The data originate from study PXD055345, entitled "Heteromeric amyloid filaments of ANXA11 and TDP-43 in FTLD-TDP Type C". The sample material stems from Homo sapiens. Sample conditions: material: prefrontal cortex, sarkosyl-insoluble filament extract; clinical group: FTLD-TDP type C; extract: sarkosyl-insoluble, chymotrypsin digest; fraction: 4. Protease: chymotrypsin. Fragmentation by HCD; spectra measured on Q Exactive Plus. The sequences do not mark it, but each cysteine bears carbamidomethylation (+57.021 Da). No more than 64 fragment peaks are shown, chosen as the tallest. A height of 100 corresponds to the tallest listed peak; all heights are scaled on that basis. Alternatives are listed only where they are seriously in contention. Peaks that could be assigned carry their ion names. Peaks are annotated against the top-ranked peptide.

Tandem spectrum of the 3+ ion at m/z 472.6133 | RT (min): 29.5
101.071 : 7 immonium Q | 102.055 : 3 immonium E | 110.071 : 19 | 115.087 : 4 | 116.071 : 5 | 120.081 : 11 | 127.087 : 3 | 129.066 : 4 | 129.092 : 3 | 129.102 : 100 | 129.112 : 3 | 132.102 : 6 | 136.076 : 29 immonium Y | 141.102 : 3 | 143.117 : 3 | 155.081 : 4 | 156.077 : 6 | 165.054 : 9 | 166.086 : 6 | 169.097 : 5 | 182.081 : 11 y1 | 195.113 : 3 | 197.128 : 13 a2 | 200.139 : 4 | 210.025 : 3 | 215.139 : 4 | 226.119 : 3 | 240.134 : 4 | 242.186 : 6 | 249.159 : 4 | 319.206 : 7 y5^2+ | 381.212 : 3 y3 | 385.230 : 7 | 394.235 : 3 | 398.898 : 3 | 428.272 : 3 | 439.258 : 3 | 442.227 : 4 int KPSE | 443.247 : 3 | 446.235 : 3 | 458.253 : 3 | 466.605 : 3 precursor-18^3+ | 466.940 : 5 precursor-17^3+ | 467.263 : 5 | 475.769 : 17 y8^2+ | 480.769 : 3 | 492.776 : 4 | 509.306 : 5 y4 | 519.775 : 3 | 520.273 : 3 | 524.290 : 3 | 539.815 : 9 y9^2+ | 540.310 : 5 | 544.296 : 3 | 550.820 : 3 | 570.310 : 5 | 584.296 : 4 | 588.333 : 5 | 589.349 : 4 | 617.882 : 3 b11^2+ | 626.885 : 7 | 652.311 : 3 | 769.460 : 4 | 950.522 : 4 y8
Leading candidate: (pyro)-QILKPSEKKAKY [0.99]
PTMs: cyclisation to pyroglutamate on the N-terminus | Elemental formula: C66H110N16O18 | Calculated monoisotopic mass: 1414.8184 Da | Error: -0.2 ppm | Intensity explained: 28% | Bonds covered: 6 of 11 | Source protein: Serine/threonine-protein phosphatase PP1-beta catalytic subunit (PPP1CB, P62140) | Location: 293-304 | Species: Homo sapiens | Residues whose order the peaks leave open: Q1-L3, P5-E7, A10-K11